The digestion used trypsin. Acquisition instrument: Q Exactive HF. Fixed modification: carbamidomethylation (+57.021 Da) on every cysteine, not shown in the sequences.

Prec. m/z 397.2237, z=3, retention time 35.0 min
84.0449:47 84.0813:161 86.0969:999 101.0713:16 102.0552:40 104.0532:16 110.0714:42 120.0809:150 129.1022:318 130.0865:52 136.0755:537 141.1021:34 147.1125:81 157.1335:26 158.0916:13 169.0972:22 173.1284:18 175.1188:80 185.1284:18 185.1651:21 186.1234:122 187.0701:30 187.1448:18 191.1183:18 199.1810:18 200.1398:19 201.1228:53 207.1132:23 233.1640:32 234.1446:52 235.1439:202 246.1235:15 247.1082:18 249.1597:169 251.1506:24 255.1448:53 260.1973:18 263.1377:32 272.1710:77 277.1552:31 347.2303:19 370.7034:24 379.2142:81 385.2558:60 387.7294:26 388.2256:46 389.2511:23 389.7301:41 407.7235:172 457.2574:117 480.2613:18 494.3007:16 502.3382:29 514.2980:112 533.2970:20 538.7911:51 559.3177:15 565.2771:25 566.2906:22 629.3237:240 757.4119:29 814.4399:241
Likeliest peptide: IYVGKDELPR
ID confidence: high, 99%
Lower-ranked matches: none close
Calculated mass: 1188.6503 Da | Error: -0.8 ppm | Cleavages seen: 9 of 9 | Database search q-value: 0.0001 | Observed mass: 1188.649 Da
Assignments: 175.12 [y1], 272.17 [y2], 385.26 [y3], 514.30 [y4], 629.32 [y5], 757.41 [y6], 379.21 [y6++], 814.44 [y7], 407.72 [y7++], 457.26 [y8++], 538.79 [y9++], 277.16 [b2], 158.09 [y1-NH3], 255.14 [y2-NH3], 370.70 [y6-NH3++], 249.16 [a2], 186.12 [int GK], 235.14 [int YV-CO], 263.14 [int YV], 84.04 [immonium E-H2O], 84.08 [immonium K-NH3], 86.10 [immonium L/I], 102.06 [immonium E], 136.08 [immonium Y]